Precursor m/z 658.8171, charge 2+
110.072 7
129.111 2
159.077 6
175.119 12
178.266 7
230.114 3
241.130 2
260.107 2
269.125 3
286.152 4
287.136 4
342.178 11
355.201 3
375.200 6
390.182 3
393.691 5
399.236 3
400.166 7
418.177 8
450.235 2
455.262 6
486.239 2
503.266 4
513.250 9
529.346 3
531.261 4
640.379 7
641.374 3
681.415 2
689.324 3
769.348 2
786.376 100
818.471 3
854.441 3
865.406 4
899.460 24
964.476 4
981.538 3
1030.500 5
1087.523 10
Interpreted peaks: {"159.077": "b2", "175.119": "y1", "230.114": "b3", "260.107": "int(AGM)", "269.125": "b4-H2O", "286.152": "y2-H2O", "287.136": "b4", "375.200": "y3", "390.182": "a5", "393.691": "y7^2", "400.166": "b5-H2O", "418.177": "b5", "450.235": "y8^2", "503.266": "a6", "513.250": "b6-H2O", "531.261": "b6", "689.324": "y6", "769.348": "y7-NH3", "786.376": "y7", "899.460": "y8", "1030.500": "y9", "1087.523": "y10"}
Hits:
#1 TGAGMLPAQDAER (confidence 99%)
Modifications: none; Precursor mass error: +0.5 ppm; Share of listed intensity explained: 75%; Bonds covered: 8 of 12; Organism: Rhizobium etli; Neutral mass: 1315.620 Da

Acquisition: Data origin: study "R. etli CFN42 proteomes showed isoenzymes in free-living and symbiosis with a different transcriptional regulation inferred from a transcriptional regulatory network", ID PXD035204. The material is from Rhizobium etli CFN 42. Experimental condition: strain: CFN42; material: free-living cells; setting: free-living culture; time: 6 h growth; medium: minimal medium with ammonium chloride and succinate. Protein digestion was performed with trypsin. The measurements used LTQ as the mass spectrometer and HCD for fragmentation.